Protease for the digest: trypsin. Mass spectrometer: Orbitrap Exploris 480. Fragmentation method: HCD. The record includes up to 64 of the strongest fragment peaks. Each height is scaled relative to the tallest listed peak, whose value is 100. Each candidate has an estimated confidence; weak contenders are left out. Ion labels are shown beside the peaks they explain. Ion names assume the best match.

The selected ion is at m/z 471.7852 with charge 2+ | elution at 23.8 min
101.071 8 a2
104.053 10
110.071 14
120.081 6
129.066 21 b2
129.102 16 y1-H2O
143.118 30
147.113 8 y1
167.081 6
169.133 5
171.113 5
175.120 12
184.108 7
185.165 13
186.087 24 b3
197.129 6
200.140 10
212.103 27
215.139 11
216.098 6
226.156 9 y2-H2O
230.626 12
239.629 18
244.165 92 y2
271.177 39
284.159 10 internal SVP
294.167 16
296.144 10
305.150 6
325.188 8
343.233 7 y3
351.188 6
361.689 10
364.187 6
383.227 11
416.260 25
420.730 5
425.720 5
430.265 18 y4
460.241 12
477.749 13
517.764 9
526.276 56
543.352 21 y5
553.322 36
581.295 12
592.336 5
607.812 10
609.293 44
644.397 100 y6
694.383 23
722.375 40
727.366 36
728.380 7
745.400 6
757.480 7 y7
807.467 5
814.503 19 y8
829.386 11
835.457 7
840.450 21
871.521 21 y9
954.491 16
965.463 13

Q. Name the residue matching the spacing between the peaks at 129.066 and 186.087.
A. Delta = 57.021; match: glycine (G) (residue mass 57.021).

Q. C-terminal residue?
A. Lysine (K)

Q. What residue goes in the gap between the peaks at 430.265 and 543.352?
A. The interval measures 113.087 and matches leucine or isoleucine (L/I), residue mass 113.084.

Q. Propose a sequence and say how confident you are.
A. AGGITLSVPK [0.99]

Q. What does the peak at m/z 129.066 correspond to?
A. Ion b2 is the peak at m/z 129.066: the first 2 residues (AG), charge 1+.

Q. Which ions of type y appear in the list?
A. y1, y2, y3, y4, y5, y6, y7, y8 and y9.

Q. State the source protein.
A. Methyltransferase (Amuc_0475, B2UNU3), residues 8 to 17.